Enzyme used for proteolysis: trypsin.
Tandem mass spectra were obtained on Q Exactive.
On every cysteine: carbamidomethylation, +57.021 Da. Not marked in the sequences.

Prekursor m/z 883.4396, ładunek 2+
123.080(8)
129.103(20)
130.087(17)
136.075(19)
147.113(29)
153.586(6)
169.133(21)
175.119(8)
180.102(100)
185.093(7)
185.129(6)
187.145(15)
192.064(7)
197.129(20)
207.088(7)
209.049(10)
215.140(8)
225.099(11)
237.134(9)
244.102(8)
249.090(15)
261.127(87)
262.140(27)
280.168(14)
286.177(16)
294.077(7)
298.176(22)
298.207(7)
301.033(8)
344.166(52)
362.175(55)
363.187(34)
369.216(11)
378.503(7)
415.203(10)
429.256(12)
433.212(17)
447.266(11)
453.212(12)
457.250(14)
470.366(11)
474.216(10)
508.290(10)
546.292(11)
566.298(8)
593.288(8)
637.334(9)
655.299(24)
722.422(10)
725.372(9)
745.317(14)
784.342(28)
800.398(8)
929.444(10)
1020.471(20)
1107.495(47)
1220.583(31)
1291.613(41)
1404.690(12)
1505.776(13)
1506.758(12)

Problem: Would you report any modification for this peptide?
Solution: Yes, report oxidation on M2.

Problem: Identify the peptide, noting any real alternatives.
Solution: IM[Oxidation]TIAISHVEYETDK - confident

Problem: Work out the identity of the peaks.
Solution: 129.10: y1-H2O | 130.09: y1-NH3 | 136.08: imm Y | 147.11: y1 | 185.13: int. IA | 187.15: int. TI-CO | 197.13: b2-CH4SO | 207.09: int. SH-H2O | 215.14: int. TI | 225.10: int. SH | 237.13: int. HV | 249.09: int. M[Oxidation]T | 261.13: b2 | 262.14: y2 | 286.18: int. TIA | 298.18: b3-CH4SO | 344.17: b3-H2O | 362.18: b3 | 363.19: y3 | 433.21: int. M[Oxidation]TIA | 453.21: int. SHVE | 457.25: b4-H2O | 474.22: y4-H2O | 546.29: b5 | 655.30: y5 | 784.34: y6 | 1020.47: y8 | 1107.50: y9 | 1220.58: y10 | 1291.61: y11 | 1404.69: y12 | 1505.78: y13

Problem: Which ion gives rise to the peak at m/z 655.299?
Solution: The peak at m/z 655.299 is the ion y5, which here means the last 5 residues (YETDK), charge 1+.

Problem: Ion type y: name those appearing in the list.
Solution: y1, y2, y3, y5, y6, y8, y9, y10, y11, y12 and y13.

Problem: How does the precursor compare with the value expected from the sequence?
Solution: The calculated value is m/z 883.4375, and the resulting error is +2.4 ppm.